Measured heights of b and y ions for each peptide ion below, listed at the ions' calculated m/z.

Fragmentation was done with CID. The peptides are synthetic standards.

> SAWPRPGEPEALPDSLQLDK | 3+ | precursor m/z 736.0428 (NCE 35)
mass: 252.145 height: 1 ion: y4 2+
mass: 262.140 height: 1 ion: y2
mass: 345.156 height: 2 ion: b3
mass: 348.185 height: 1 ion: b6 2+
mass: 352.203 height: 1 ion: y6 2+
mass: 375.224 height: 1 ion: y3
mass: 376.696 height: 1 ion: b7 2+
mass: 441.217 height: 1 ion: b8 2+
mass: 442.208 height: 1 ion: b4
mass: 458.243 height: 26 ion: y8 2+
mass: 503.282 height: 1 ion: y4
mass: 514.785 height: 3 ion: y9 2+
mass: 550.303 height: 1 ion: y10 2+
mass: 554.265 height: 2 ion: b10 2+
mass: 589.783 height: 8 ion: b11 2+
mass: 598.310 height: 2 ion: b5
mass: 616.366 height: 1 ion: y5
mass: 646.325 height: 100 ion: b12 2+
mass: 663.351 height: 10 ion: y12 2+
mass: 694.852 height: 1 ion: b13 2+
mass: 695.362 height: 1 ion: b6
mass: 703.398 height: 3 ion: y6
mass: 727.872 height: 1 ion: y13 2+
mass: 752.365 height: 1 ion: b14 2+
mass: 752.384 height: 1 ion: b7
mass: 756.383 height: 1 ion: y14 2+
mass: 804.909 height: 1 ion: y15 2+
mass: 818.425 height: 2 ion: y7
mass: 852.423 height: 1 ion: b16 2+
mass: 881.426 height: 6 ion: b8
mass: 915.478 height: 65 ion: y8
mass: 916.452 height: 21 ion: b17 2+
mass: 931.486 height: 43 ion: y17 2+
mass: 972.994 height: 3 ion: b18 2+
mass: 978.479 height: 1 ion: b9
mass: 1024.526 height: 3 ion: y18 2+
mass: 1028.562 height: 4 ion: y9
mass: 1030.508 height: 4 ion: b19 2+
mass: 1099.599 height: 2 ion: y10
mass: 1107.522 height: 1 ion: b10
mass: 1178.559 height: 2 ion: b11
mass: 1228.642 height: 1 ion: y11
mass: 1291.643 height: 9 ion: b12
mass: 1325.695 height: 1 ion: y12

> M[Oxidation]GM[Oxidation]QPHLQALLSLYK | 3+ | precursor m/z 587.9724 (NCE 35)
mass: 205.064 height: 4 ion: b2
mass: 212.134 height: 2 ion: y3 2+
mass: 310.176 height: 4 ion: y2
mass: 312.192 height: 4 ion: y5 2+
mass: 352.100 height: 10 ion: b3
mass: 357.639 height: 7 ion: b6 2+
mass: 368.734 height: 5 ion: y6 2+
mass: 404.252 height: 5 ion: y7 2+
mass: 414.181 height: 8 ion: b7 2+
mass: 423.260 height: 7 ion: y3
mass: 468.282 height: 4 ion: y8 2+
mass: 478.210 height: 8 ion: b8 2+
mass: 480.158 height: 10 ion: b4
mass: 510.292 height: 19 ion: y4
mass: 513.728 height: 6 ion: b9 2+
mass: 524.824 height: 16 ion: y9 2+
mass: 570.270 height: 100 ion: b10 2+
mass: 577.211 height: 7 ion: b5
mass: 593.353 height: 11 ion: y10 2+
mass: 623.376 height: 17 ion: y5
mass: 626.812 height: 2 ion: b11 2+
mass: 641.880 height: 88 ion: y11 2+
mass: 670.328 height: 5 ion: b12 2+
mass: 705.909 height: 27 ion: y12 2+
mass: 714.270 height: 8 ion: b6
mass: 726.871 height: 3 ion: b13 2+
mass: 736.460 height: 11 ion: y6
mass: 779.427 height: 33 ion: y13 2+
mass: 807.497 height: 40 ion: y7
mass: 807.937 height: 40 ion: y14 2+
mass: 808.402 height: 49 ion: b14 2+
mass: 827.354 height: 1 ion: b7
mass: 935.556 height: 9 ion: y8
mass: 955.412 height: 1 ion: b8
mass: 1026.450 height: 1 ion: b9
mass: 1048.640 height: 7 ion: y9
mass: 1139.534 height: 1 ion: b10
mass: 1185.699 height: 1 ion: y10
mass: 1252.618 height: 1 ion: b11
mass: 1282.752 height: 1 ion: y11
mass: 1452.734 height: 1 ion: b13

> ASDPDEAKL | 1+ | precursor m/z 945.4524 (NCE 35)
mass: 274.103 height: 1 ion: b3
mass: 331.234 height: 3 ion: y3
mass: 460.277 height: 8 ion: y4
mass: 486.183 height: 1 ion: b5
mass: 575.304 height: 1 ion: y5
mass: 615.226 height: 11 ion: b6
mass: 672.356 height: 100 ion: y6
mass: 686.263 height: 37 ion: b7
mass: 787.383 height: 4 ion: y7
mass: 814.358 height: 7 ion: b8
mass: 874.415 height: 1 ion: y8

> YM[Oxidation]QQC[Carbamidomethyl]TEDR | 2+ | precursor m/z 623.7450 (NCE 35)
mass: 175.119 height: 1 ion: y1
mass: 290.146 height: 11 ion: y2
mass: 311.106 height: 16 ion: b2
mass: 419.188 height: 9 ion: y3
mass: 439.165 height: 9 ion: b3
mass: 468.696 height: 7 ion: y7 2+
mass: 520.236 height: 17 ion: y4
mass: 542.213 height: 23 ion: y8 2+
mass: 567.223 height: 10 ion: b4
mass: 680.267 height: 35 ion: y5
mass: 727.254 height: 5 ion: b5
mass: 808.325 height: 24 ion: y6
mass: 828.302 height: 3 ion: b6
mass: 936.384 height: 100 ion: y7
mass: 957.344 height: 5 ion: b7
mass: 1072.371 height: 6 ion: b8
mass: 1083.419 height: 1 ion: y8

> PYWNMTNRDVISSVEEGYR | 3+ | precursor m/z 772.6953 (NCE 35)
mass: 261.123 height: 10 ion: b2
mass: 262.627 height: 1 ion: y4 2+
mass: 327.148 height: 1 ion: y5 2+
mass: 338.182 height: 2 ion: y2
mass: 395.204 height: 13 ion: y3
mass: 420.198 height: 1 ion: y7 2+
mass: 447.203 height: 7 ion: b3
mass: 463.714 height: 4 ion: y8 2+
mass: 520.256 height: 4 ion: y9 2+
mass: 524.246 height: 20 ion: y4
mass: 532.243 height: 6 ion: b8 2+
mass: 561.246 height: 9 ion: b4
mass: 589.756 height: 30 ion: b9 2+
mass: 627.304 height: 4 ion: y11 2+
mass: 639.290 height: 90 ion: b10 2+
mass: 653.289 height: 60 ion: y5
mass: 692.286 height: 9 ion: b5
mass: 695.832 height: 57 ion: b11 2+
mass: 705.355 height: 3 ion: y12 2+
mass: 739.348 height: 26 ion: b12 2+
mass: 752.357 height: 31 ion: y6
mass: 762.376 height: 5 ion: y13 2+
mass: 782.864 height: 3 ion: b13 2+
mass: 793.334 height: 1 ion: b6
mass: 812.900 height: 13 ion: y14 2+
mass: 832.398 height: 5 ion: b14 2+
mass: 839.389 height: 34 ion: y7
mass: 878.420 height: 13 ion: y15 2+
mass: 896.920 height: 16 ion: b15 2+
mass: 907.377 height: 2 ion: b7
mass: 926.421 height: 90 ion: y8
mass: 935.442 height: 29 ion: y16 2+
mass: 961.441 height: 11 ion: b16 2+
mass: 989.952 height: 4 ion: b17 2+
mass: 1028.481 height: 100 ion: y17 2+
mass: 1039.505 height: 42 ion: y9
mass: 1063.478 height: 5 ion: b8
mass: 1071.484 height: 4 ion: b18 2+
mass: 1110.013 height: 20 ion: y18 2+
mass: 1138.574 height: 4 ion: y10
mass: 1178.505 height: 4 ion: b9
mass: 1253.601 height: 2 ion: y11
mass: 1277.573 height: 12 ion: b10
mass: 1390.657 height: 4 ion: b11
mass: 1409.702 height: 1 ion: y12
mass: 1477.689 height: 1 ion: b12
mass: 1564.721 height: 1 ion: b13
mass: 1663.790 height: 1 ion: b14

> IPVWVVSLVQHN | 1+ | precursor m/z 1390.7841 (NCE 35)
mass: 398.178 height: 1 ion: y3
mass: 497.247 height: 4 ion: y4
mass: 595.360 height: 6 ion: b5
mass: 610.331 height: 3 ion: y5
mass: 694.429 height: 8 ion: b6
mass: 697.363 height: 21 ion: y6
mass: 781.461 height: 25 ion: b7
mass: 796.431 height: 9 ion: y7
mass: 894.545 height: 27 ion: b8
mass: 895.500 height: 5 ion: y8
mass: 993.613 height: 38 ion: b9
mass: 1081.579 height: 23 ion: y9
mass: 1121.672 height: 24 ion: b10
mass: 1180.647 height: 12 ion: y10
mass: 1258.731 height: 100 ion: b11
mass: 1277.700 height: 7 ion: y11

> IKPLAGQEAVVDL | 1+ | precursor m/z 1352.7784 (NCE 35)
mass: 445.266 height: 1 ion: y4
mass: 452.323 height: 1 ion: b4
mass: 516.303 height: 1 ion: y5
mass: 523.360 height: 1 ion: b5
mass: 580.382 height: 1 ion: b6
mass: 645.345 height: 1 ion: y6
mass: 708.440 height: 5 ion: b7
mass: 773.404 height: 1 ion: y7
mass: 830.425 height: 2 ion: y8
mass: 837.483 height: 13 ion: b8
mass: 901.463 height: 2 ion: y9
mass: 908.520 height: 15 ion: b9
mass: 1007.588 height: 68 ion: b10
mass: 1014.547 height: 1 ion: y10
mass: 1106.657 height: 91 ion: b11
mass: 1111.599 height: 59 ion: y11
mass: 1221.684 height: 100 ion: b12
mass: 1239.694 height: 9 ion: y12

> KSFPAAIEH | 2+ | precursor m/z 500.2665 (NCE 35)
mass: 156.077 height: 41 ion: y1
mass: 216.134 height: 9 ion: b2
mass: 235.124 height: 2 ion: y4 2+
mass: 266.150 height: 1 ion: b5 2+
mass: 285.119 height: 18 ion: y2
mass: 319.169 height: 8 ion: y6 2+
mass: 358.211 height: 2 ion: b7 2+
mass: 363.203 height: 15 ion: b3
mass: 392.703 height: 15 ion: y7 2+
mass: 398.203 height: 13 ion: y3
mass: 436.219 height: 3 ion: y8 2+
mass: 460.255 height: 4 ion: b4
mass: 469.241 height: 18 ion: y4
mass: 531.293 height: 4 ion: b5
mass: 540.278 height: 8 ion: y5
mass: 602.330 height: 10 ion: b6
mass: 637.330 height: 94 ion: y6
mass: 715.414 height: 25 ion: b7
mass: 784.399 height: 49 ion: y7
mass: 844.456 height: 66 ion: b8
mass: 871.431 height: 100 ion: y8

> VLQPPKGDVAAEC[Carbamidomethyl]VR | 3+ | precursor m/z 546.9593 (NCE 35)
mass: 175.119 height: 2 ion: y1
mass: 213.160 height: 9 ion: b2
mass: 217.613 height: 1 ion: y3 2+
mass: 274.187 height: 2 ion: y2
mass: 282.134 height: 2 ion: y4 2+
mass: 317.652 height: 8 ion: y5 2+
mass: 332.213 height: 1 ion: b6 2+
mass: 341.218 height: 20 ion: b3
mass: 353.171 height: 7 ion: y6 2+
mass: 402.705 height: 2 ion: y7 2+
mass: 418.237 height: 2 ion: b8 2+
mass: 434.218 height: 9 ion: y3
mass: 438.271 height: 2 ion: b4
mass: 467.771 height: 5 ion: b9 2+
mass: 503.290 height: 21 ion: b10 2+
mass: 535.324 height: 5 ion: b5
mass: 538.809 height: 22 ion: b11 2+
mass: 563.261 height: 15 ion: y4
mass: 601.303 height: 1 ion: y11 2+
mass: 603.330 height: 7 ion: b12 2+
mass: 634.298 height: 14 ion: y5
mass: 649.830 height: 100 ion: y12 2+
mass: 663.419 height: 1 ion: b6
mass: 683.345 height: 2 ion: b13 2+
mass: 705.335 height: 24 ion: y6
mass: 713.859 height: 39 ion: y13 2+
mass: 720.440 height: 2 ion: b7
mass: 732.879 height: 6 ion: b14 2+
mass: 770.401 height: 1 ion: y14 2+
mass: 804.403 height: 1 ion: y7
mass: 835.467 height: 2 ion: b8
mass: 919.430 height: 1 ion: y8
mass: 934.536 height: 5 ion: b9
mass: 1005.573 height: 4 ion: b10
mass: 1076.610 height: 1 ion: b11
mass: 1205.652 height: 1 ion: b12

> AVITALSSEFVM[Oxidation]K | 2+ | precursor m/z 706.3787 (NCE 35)
mass: 284.197 height: 5 ion: b3
mass: 294.148 height: 18 ion: y2
mass: 385.245 height: 7 ion: b4
mass: 393.217 height: 27 ion: y3
mass: 422.199 height: 1 ion: y7 2+
mass: 456.282 height: 28 ion: b5
mass: 478.742 height: 1 ion: y8 2+
mass: 514.260 height: 1 ion: y9 2+
mass: 540.285 height: 60 ion: y4
mass: 564.784 height: 4 ion: y10 2+
mass: 569.366 height: 56 ion: b6
mass: 621.326 height: 29 ion: y11 2+
mass: 656.398 height: 33 ion: b7
mass: 669.328 height: 32 ion: y5
mass: 670.860 height: 2 ion: y12 2+
mass: 743.430 height: 8 ion: b8
mass: 756.360 height: 63 ion: y6
mass: 843.392 height: 100 ion: y7
mass: 872.472 height: 21 ion: b9
mass: 956.476 height: 63 ion: y8
mass: 1019.541 height: 29 ion: b10
mass: 1027.513 height: 24 ion: y9
mass: 1118.609 height: 26 ion: b11
mass: 1128.561 height: 28 ion: y10
mass: 1241.645 height: 4 ion: y11
mass: 1265.645 height: 30 ion: b12

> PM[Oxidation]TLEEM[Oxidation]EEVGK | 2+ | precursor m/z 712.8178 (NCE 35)
mass: 204.134 height: 7 ion: y2
mass: 245.095 height: 24 ion: b2
mass: 303.203 height: 20 ion: y3
mass: 346.143 height: 17 ion: b3
mass: 354.665 height: 1 ion: y6 2+
mass: 432.245 height: 14 ion: y4
mass: 459.227 height: 14 ion: b4
mass: 540.250 height: 1 ion: y9 2+
mass: 561.288 height: 12 ion: y5
mass: 588.270 height: 19 ion: b5
mass: 664.291 height: 10 ion: y11 2+
mass: 708.323 height: 1 ion: y6
mass: 717.312 height: 4 ion: b6
mass: 837.366 height: 43 ion: y7
mass: 864.348 height: 5 ion: b7
mass: 966.408 height: 67 ion: y8
mass: 993.390 height: 12 ion: b8
mass: 1079.493 height: 36 ion: y9
mass: 1122.433 height: 22 ion: b9
mass: 1180.540 height: 100 ion: y10
mass: 1221.501 height: 38 ion: b10
mass: 1278.523 height: 4 ion: b11
mass: 1327.576 height: 6 ion: y11

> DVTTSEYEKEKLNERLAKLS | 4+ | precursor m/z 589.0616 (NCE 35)
mass: 215.103 height: 88 ion: b2
mass: 219.134 height: 10 ion: y2
mass: 266.179 height: 1 ion: y5 2+
mass: 310.850 height: 1 ion: y8 3+
mass: 316.150 height: 23 ion: b3
mass: 344.229 height: 5 ion: y6 2+
mass: 347.229 height: 3 ion: y3
mass: 348.545 height: 1 ion: y9 3+
mass: 391.243 height: 8 ion: y10 3+
mass: 417.198 height: 2 ion: b4
mass: 418.266 height: 1 ion: y4
mass: 434.258 height: 4 ion: y11 3+
mass: 437.542 height: 1 ion: b11 3+
mass: 475.237 height: 1 ion: b12 3+
mass: 476.956 height: 25 ion: y12 3+
mass: 504.230 height: 4 ion: b5
mass: 513.251 height: 7 ion: b13 3+
mass: 519.970 height: 39 ion: y13 3+
mass: 522.314 height: 36 ion: y9 2+
mass: 527.240 height: 99 ion: b9 2+
mass: 531.350 height: 100 ion: y5
mass: 556.265 height: 92 ion: b14 3+
mass: 574.325 height: 56 ion: y14 3+
mass: 586.362 height: 1 ion: y10 2+
mass: 608.299 height: 2 ion: b15 3+
mass: 617.339 height: 65 ion: y15 3+
mass: 633.273 height: 4 ion: b6
mass: 645.993 height: 12 ion: b16 3+
mass: 650.883 height: 13 ion: y11 2+
mass: 655.809 height: 3 ion: b11 2+
mass: 669.672 height: 8 ion: b17 3+
mass: 687.451 height: 13 ion: y6
mass: 713.715 height: 46 ion: y18 3+
mass: 746.737 height: 9 ion: y19 3+
mass: 750.065 height: 76 ion: b19 3+
mass: 769.373 height: 14 ion: b13 2+
mass: 779.452 height: 5 ion: y13 2+
mass: 796.336 height: 2 ion: b7
mass: 816.494 height: 3 ion: y7
mass: 833.894 height: 3 ion: b14 2+
mass: 860.983 height: 18 ion: y14 2+
mass: 925.379 height: 7 ion: b8
mass: 925.505 height: 7 ion: y15 2+
mass: 930.537 height: 3 ion: y8
mass: 969.021 height: 20 ion: y16 2+
mass: 1004.005 height: 1 ion: b17 2+
mass: 1019.544 height: 2 ion: y17 2+
mass: 1043.621 height: 1 ion: y9
mass: 1053.474 height: 1 ion: b9
mass: 1068.053 height: 1 ion: b18 2+
mass: 1182.516 height: 1 ion: b10
mass: 1310.611 height: 1 ion: b11

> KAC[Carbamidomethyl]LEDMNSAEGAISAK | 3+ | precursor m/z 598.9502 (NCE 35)
mass: 200.139 height: 3 ion: b2
mass: 209.637 height: 1 ion: y4 2+
mass: 218.150 height: 5 ion: y2
mass: 237.131 height: 1 ion: b4 2+
mass: 245.155 height: 3 ion: y5 2+
mass: 273.666 height: 1 ion: y6 2+
mass: 305.182 height: 22 ion: y3
mass: 338.187 height: 4 ion: y7 2+
mass: 359.165 height: 5 ion: b6 2+
mass: 360.170 height: 2 ion: b3
mass: 373.706 height: 11 ion: y8 2+
mass: 417.222 height: 16 ion: y9 2+
mass: 418.266 height: 18 ion: y4
mass: 473.254 height: 13 ion: b4
mass: 474.243 height: 15 ion: y10 2+
mass: 481.707 height: 8 ion: b8 2+
mass: 489.303 height: 15 ion: y5
mass: 525.223 height: 54 ion: b9 2+
mass: 546.325 height: 100 ion: y6
mass: 560.742 height: 37 ion: b10 2+
mass: 602.297 height: 2 ion: b5
mass: 625.263 height: 53 ion: b11 2+
mass: 675.367 height: 84 ion: y7
mass: 689.292 height: 18 ion: b13 2+
mass: 717.324 height: 15 ion: b6
mass: 718.340 height: 12 ion: y14 2+
mass: 745.834 height: 19 ion: b14 2+
mass: 746.404 height: 52 ion: y8
mass: 789.350 height: 11 ion: b15 2+
mass: 798.356 height: 5 ion: y15 2+
mass: 824.869 height: 15 ion: b16 2+
mass: 833.436 height: 22 ion: y9
mass: 848.364 height: 19 ion: b7
mass: 947.479 height: 4 ion: y10
mass: 962.407 height: 13 ion: b8
mass: 1049.439 height: 6 ion: b9
mass: 1120.476 height: 3 ion: b10
mass: 1193.547 height: 1 ion: y12
mass: 1249.519 height: 1 ion: b11
mass: 1306.540 height: 1 ion: b12

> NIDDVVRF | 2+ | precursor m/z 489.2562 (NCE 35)
mass: 166.086 height: 4 ion: y1
mass: 228.134 height: 28 ion: b2
mass: 260.666 height: 1 ion: y4 2+
mass: 318.179 height: 1 ion: y5 2+
mass: 322.187 height: 13 ion: y2
mass: 343.161 height: 3 ion: b3
mass: 375.693 height: 1 ion: y6 2+
mass: 406.717 height: 23 ion: b7 2+
mass: 421.256 height: 13 ion: y3
mass: 432.235 height: 4 ion: y7 2+
mass: 458.188 height: 3 ion: b4
mass: 520.324 height: 4 ion: y4
mass: 557.257 height: 6 ion: b5
mass: 635.351 height: 9 ion: y5
mass: 656.325 height: 6 ion: b6
mass: 750.378 height: 100 ion: y6
mass: 812.426 height: 11 ion: b7
mass: 863.462 height: 1 ion: y7